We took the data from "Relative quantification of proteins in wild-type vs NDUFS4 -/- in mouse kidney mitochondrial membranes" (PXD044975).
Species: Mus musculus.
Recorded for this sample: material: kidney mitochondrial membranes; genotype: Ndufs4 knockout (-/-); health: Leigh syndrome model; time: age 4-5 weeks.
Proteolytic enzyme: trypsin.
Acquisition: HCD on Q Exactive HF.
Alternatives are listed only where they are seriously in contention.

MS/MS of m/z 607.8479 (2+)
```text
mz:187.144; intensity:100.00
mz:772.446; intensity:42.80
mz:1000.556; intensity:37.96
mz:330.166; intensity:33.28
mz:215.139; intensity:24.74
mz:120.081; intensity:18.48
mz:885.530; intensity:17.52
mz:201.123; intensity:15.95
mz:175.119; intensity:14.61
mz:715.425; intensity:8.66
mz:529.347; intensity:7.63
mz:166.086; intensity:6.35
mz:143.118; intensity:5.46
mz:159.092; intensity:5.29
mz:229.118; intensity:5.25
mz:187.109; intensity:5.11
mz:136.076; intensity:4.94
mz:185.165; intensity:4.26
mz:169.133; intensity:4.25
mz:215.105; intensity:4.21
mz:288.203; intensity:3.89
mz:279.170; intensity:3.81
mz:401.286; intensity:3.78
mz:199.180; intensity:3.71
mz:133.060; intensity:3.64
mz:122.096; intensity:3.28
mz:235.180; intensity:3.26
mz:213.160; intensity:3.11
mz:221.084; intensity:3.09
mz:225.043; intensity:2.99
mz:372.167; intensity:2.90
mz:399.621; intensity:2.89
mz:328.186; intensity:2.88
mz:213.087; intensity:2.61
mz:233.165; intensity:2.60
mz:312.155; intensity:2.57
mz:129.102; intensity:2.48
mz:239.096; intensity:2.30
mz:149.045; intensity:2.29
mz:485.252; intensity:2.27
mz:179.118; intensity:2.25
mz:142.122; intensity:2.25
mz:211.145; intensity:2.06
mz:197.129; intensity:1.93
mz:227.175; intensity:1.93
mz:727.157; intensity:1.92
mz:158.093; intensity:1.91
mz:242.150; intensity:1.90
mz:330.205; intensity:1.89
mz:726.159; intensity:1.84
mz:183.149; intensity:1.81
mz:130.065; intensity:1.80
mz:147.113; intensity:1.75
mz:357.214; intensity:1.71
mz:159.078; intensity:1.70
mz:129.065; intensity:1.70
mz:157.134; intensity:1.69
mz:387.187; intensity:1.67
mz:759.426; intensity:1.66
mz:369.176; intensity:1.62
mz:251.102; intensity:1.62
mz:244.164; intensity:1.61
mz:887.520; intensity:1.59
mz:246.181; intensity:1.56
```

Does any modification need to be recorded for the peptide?
None to report.

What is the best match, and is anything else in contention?
TLDIGWQLLR
Probability: 99%

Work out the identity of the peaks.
[(158.093, "y1-NH3"), (159.092, "Imm-W"), (175.119, "y1"), (187.144, "a2"), (197.129, "b2-H2O"), (199.180, "internal LL-CO"), (201.123, "internal LD-CO"), (215.139, "b2"), (227.175, "internal LL"), (229.118, "internal LD"), (242.150, "internal QL"), (288.203, "y2"), (312.155, "b3-H2O"), (330.166, "b3"), (372.167, "internal GWQ"), (401.286, "y3"), (485.252, "internal IGWQ"), (529.347, "y4"), (715.425, "y5"), (772.446, "y6"), (885.530, "y7"), (1000.556, "y8")]

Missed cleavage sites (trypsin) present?
None were missed.